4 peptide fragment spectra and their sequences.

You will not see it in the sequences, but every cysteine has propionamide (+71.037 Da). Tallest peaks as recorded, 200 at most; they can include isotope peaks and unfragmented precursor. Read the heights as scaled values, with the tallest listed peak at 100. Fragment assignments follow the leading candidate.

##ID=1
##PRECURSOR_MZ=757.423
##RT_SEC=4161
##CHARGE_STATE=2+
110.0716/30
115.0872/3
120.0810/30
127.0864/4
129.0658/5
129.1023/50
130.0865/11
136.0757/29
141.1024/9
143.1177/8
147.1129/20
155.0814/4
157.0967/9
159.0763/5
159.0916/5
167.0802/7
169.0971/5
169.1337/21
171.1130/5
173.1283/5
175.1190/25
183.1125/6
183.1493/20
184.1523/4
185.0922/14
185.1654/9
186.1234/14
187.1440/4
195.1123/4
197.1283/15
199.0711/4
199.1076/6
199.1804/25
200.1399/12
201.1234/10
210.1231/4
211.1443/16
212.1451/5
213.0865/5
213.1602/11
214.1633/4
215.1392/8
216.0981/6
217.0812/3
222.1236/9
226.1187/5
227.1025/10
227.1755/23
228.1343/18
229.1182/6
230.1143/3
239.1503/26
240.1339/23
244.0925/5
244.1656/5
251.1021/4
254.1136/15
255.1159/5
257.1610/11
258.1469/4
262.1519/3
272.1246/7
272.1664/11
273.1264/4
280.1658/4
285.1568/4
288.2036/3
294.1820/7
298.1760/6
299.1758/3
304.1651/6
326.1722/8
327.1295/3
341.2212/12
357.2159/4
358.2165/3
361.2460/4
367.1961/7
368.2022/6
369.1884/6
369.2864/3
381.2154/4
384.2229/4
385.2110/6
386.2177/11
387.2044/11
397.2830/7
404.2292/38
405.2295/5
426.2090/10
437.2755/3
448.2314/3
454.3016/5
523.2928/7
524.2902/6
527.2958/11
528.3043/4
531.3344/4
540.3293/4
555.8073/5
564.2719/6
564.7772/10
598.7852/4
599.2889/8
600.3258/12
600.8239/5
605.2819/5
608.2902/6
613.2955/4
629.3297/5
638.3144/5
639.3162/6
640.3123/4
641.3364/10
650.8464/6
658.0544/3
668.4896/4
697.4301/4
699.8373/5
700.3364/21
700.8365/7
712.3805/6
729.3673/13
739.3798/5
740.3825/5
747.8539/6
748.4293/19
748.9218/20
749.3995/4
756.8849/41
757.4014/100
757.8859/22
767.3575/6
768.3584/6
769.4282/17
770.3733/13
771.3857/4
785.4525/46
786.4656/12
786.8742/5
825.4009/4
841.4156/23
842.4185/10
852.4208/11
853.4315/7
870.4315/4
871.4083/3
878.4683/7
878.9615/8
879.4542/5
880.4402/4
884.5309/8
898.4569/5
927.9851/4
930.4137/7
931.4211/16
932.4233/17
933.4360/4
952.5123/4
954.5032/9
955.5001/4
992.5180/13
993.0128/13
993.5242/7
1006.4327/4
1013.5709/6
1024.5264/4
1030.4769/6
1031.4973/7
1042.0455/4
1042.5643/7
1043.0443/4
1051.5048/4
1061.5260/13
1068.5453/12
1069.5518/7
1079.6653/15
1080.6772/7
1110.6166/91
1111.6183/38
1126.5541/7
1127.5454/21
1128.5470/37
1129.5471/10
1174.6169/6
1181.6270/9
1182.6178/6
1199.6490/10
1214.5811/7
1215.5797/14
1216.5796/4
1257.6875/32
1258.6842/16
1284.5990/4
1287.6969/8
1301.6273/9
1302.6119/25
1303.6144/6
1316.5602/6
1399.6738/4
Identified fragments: 175.1190 (y1 +R) | 262.1519 (y2 +S) | 785.4525 (y7) | 1013.5709 (y9 +EV) | 1110.6166 (y10 +P) | 555.8073 (y10^2+) | 1257.6875 (y11 +F) | 257.1610 (b2 +QK) | 404.2292 (b3 +F) | 384.2229 (y7-H2O^2+) | 239.1503 (b2-H2O) | 240.1339 (b2-NH3) | 386.2177 (b3-H2O) | 387.2044 (b3-NH3) | 613.2955 (b5-NH3) | 326.1722 (internal PEV) | 120.0810 (imm. F) | 405.2295 (b3 iso1) | 1111.6183 (y10 iso1) | 1258.6842 (y11 iso1)
Best hit: QKFPEVPEVVVSR, 99%

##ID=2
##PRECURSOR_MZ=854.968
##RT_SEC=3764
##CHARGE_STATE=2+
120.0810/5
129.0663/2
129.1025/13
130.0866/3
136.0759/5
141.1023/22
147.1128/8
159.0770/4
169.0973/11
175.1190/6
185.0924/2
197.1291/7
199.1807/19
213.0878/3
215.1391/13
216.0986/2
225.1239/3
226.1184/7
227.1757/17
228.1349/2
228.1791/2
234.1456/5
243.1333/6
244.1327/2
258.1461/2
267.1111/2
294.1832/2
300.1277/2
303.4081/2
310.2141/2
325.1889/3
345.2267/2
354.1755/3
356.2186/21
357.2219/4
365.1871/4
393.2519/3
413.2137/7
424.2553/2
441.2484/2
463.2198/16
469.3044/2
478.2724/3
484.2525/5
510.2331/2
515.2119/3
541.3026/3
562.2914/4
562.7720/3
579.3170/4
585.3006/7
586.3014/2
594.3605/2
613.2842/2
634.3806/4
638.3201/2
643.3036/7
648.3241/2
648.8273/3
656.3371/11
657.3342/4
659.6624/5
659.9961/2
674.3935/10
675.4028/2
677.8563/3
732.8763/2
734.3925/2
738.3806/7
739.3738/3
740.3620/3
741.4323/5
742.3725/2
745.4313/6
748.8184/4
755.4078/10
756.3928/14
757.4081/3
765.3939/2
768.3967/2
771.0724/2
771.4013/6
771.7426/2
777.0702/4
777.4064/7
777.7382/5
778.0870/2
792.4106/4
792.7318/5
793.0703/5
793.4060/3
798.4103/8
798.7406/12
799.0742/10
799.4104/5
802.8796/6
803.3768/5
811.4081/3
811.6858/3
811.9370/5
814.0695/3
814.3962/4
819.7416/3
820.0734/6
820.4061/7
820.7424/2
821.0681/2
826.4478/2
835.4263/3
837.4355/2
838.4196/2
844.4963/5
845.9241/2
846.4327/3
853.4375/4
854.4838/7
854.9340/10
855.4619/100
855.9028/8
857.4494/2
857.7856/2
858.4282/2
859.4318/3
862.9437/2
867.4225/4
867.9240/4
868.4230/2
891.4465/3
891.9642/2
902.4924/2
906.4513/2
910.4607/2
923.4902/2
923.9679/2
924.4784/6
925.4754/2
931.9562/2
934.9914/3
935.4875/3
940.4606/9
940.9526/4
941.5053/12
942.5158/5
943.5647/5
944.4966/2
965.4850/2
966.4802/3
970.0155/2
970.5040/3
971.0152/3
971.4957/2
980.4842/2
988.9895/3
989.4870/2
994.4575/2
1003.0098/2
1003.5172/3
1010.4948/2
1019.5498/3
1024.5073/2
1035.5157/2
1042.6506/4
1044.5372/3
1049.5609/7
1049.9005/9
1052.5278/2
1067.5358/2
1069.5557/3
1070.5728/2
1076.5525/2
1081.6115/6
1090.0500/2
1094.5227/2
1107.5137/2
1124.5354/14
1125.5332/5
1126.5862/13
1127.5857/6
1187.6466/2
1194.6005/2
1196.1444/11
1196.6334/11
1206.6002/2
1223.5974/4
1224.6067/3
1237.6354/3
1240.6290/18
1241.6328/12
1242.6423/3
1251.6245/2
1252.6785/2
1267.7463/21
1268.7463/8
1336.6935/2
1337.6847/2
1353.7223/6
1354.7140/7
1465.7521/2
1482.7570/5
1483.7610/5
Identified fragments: 147.1128 (y1 +K) | 413.2137 (y3 +HE) | 484.2525 (y4 +A) | 585.3006 (y5 +T) | 656.3371 (y6 +A) | 755.4078 (y7 +V) | 941.5053 (y9 +SV) | 1069.5557 (y10 +Q) | 1126.5862 (y11 +G) | 1240.6290 (y12 +N) | 1353.7223 (y13 +I) | 1482.7570 (y14 +E) | 227.1757 (b2 +II) | 356.2186 (b3 +E) | 469.3044 (b4 +I) | 129.1025 (y1-H2O) | 130.0866 (y1-NH3) | 258.1461 (y2-H2O) | 638.3201 (y6-H2O) | 738.3806 (y7-NH3) | 923.4902 (y9-H2O) | 924.4784 (y9-NH3) | 1223.5974 (y12-NH3) | 1336.6935 (y13-NH3) | 732.8763 (y14-H2O^2+) | 199.1807 (a2) | 228.1791 (b2 iso1) | 357.2219 (b3 iso1) | 586.3014 (y5 iso1) | 657.3342 (y6 iso1) | 925.4754 (y9-NH3 iso1) | 942.5158 (y9 iso1) | 1127.5857 (y11 iso1) | 1224.6067 (y12-NH3 iso1) | 1241.6328 (y12 iso1) | 1242.6423 (y12 iso2) | 1354.7140 (y13 iso1) | 1483.7610 (y14 iso1)
Best hit: IIEINGQSVVATAHEK, 99%

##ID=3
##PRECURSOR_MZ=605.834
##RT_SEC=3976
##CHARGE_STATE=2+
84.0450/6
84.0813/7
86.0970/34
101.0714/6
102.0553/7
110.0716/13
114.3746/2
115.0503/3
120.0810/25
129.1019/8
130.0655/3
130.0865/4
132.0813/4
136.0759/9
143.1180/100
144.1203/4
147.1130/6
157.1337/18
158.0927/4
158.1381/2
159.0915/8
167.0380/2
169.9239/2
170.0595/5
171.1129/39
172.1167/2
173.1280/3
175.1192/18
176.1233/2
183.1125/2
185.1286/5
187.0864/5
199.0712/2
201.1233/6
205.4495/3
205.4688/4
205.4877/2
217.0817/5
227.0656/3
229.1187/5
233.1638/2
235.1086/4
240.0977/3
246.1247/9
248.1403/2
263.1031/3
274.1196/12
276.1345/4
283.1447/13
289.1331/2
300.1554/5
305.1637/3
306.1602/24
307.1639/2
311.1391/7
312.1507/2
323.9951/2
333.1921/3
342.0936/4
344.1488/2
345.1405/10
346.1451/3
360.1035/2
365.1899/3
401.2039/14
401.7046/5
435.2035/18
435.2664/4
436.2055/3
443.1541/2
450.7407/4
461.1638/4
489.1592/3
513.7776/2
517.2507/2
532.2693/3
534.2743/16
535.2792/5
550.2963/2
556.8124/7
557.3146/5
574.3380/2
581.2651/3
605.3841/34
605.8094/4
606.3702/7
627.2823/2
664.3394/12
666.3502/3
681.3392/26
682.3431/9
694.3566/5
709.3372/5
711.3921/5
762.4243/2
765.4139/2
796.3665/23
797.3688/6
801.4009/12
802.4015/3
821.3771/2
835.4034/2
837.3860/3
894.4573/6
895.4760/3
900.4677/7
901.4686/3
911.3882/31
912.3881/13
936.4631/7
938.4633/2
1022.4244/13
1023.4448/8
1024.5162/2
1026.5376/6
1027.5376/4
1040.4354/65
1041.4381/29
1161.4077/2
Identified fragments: 147.1130 (y1 +K) | 333.1921 (y2 +W) | 574.3380 (y4 +QL) | 711.3921 (y5 +H) | 1026.5376 (y8 +DSI) | 513.7776 (y8^2+) | 185.1286 (b2 +AI) | 300.1554 (b3 +D) | 129.1019 (y1-H2O) | 130.0865 (y1-NH3) | 157.1337 (a2) | 84.0450 (imm. Q-NH3) | 84.0813 (imm. K-NH3) | 86.0970 (imm. L/I) | 101.0714 (imm. Q) | 110.0716 (imm. H) | 159.0915 (imm. W) | 158.1381 (a2 iso1) | 1027.5376 (y8 iso1)
Best hit: AIDSIHQLWK, 90%

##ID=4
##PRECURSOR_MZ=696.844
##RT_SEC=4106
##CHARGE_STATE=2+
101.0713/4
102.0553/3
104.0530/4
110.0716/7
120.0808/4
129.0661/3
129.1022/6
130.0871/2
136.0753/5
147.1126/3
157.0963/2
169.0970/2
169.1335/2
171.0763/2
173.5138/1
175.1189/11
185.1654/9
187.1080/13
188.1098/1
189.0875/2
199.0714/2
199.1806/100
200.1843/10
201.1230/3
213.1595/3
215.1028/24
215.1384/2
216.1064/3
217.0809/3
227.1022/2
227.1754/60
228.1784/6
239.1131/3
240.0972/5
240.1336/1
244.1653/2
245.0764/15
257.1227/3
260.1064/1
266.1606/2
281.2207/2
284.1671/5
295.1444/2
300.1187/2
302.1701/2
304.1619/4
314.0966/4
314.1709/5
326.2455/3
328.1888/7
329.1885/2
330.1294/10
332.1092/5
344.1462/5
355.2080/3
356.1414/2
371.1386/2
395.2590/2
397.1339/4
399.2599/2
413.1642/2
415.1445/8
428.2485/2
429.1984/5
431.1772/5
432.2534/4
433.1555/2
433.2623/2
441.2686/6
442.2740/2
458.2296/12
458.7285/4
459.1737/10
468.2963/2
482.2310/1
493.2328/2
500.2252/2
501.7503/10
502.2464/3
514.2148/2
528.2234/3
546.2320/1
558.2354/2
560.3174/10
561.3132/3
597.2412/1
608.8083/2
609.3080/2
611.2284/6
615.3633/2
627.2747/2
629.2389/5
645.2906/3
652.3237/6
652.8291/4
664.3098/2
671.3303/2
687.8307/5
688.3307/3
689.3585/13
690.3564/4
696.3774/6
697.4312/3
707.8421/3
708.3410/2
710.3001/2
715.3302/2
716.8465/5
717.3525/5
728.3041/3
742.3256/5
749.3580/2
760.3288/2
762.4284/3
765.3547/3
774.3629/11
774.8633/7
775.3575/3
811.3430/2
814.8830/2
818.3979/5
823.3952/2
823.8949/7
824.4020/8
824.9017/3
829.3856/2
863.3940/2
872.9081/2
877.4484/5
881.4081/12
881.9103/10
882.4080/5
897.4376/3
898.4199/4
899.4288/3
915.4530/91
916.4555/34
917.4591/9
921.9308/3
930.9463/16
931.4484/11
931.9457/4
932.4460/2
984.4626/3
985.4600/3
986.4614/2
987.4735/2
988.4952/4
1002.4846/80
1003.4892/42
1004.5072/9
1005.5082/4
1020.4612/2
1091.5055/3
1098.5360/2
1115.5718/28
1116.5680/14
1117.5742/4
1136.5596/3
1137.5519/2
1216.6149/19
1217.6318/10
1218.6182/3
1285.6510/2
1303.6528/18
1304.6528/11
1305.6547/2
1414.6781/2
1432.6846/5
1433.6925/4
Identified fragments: 147.1126 (y1 +K) | 284.1671 (y2 +H) | 355.2080 (y3 +A) | 468.2963 (y4 +L) | 615.3633 (y5 +F) | 762.4284 (y6 +F) | 877.4484 (y7 +D) | 1136.5596 (y9 +MQ) | 257.1227 (b2 +QQ) | 129.1022 (y1-H2O) | 130.0871 (y1-NH3) | 266.1606 (y2-H2O) | 988.4952 (y8-NH3) | 239.1131 (b2-H2O) | 240.0972 (b2-NH3) | 371.1386 (b3-NH3) | 1020.4612 (b8-H2O) | 1091.5055 (b9-H2O) | 101.0713 (a1) | 687.8307 (p-H2O^2+) | 104.0530 (imm. M) | 110.0716 (imm. H) | 120.0808 (imm. F) | 688.3307 (p-H2O^2+ iso1)
Best hit: QQMQDFFLAHK, 90%

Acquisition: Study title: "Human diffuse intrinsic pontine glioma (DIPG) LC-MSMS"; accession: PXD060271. organism=Homo sapiens. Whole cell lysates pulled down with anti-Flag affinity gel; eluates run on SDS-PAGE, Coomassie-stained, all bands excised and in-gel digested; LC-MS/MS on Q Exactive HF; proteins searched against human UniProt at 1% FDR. Digestion of the proteins employed trypsin. For these measurements the instrument was Q Exactive HF and fragmentation was done by HCD.